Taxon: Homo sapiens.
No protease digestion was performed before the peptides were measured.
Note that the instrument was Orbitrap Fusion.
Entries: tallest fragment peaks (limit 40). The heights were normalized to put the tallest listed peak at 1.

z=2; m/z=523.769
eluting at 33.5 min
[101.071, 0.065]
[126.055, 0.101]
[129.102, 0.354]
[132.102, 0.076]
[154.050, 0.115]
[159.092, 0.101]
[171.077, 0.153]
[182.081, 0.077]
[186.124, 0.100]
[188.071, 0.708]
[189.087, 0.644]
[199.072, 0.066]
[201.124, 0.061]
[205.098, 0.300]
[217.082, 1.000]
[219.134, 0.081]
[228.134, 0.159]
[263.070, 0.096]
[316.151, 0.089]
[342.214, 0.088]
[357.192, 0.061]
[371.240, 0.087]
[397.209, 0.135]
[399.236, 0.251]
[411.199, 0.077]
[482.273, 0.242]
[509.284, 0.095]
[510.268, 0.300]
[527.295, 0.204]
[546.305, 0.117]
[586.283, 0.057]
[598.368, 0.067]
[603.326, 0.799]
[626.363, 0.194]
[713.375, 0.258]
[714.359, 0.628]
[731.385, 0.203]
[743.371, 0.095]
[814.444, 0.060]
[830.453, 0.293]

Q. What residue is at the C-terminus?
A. It is tryptophan (W).

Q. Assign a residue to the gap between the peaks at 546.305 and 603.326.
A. That is a gap of 57.021, so it matches glycine (G) (residue mass 57.021).

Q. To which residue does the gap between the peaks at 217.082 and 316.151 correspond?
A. The observed gap, 99.069, agrees with the residue mass of valine (V), 99.068.

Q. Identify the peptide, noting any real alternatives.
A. SEVQGKGGVW, 99%

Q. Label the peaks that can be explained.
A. {"immonium Q": 101.07, "immonium W": 159.09, "int. GK": 186.12, "a(2)+": 189.09, "b(2)-H2O+": 199.07, "y(1)+": 205.10, "b(2)+": 217.08, "int. VQ": 228.13, "b(3)+": 316.15, "int. KGGV": 342.21, "y(5)+": 546.31, "y(6)+": 603.33, "y(7)-NH3+": 714.36, "y(7)+": 731.39, "b(8)+": 743.37, "y(8)+": 830.45}

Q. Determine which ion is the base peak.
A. Peak at m/z 217.082, assigned b(2)+: the first 2 residues (SE), charge 1+.

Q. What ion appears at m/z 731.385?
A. m/z 731.385 represents y(7)+, namely the last 7 residues (QGKGGVW), charge 1+.

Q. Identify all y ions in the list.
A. y1, y5, y6, y7 and y8.

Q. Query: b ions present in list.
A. b2, b3 and b8.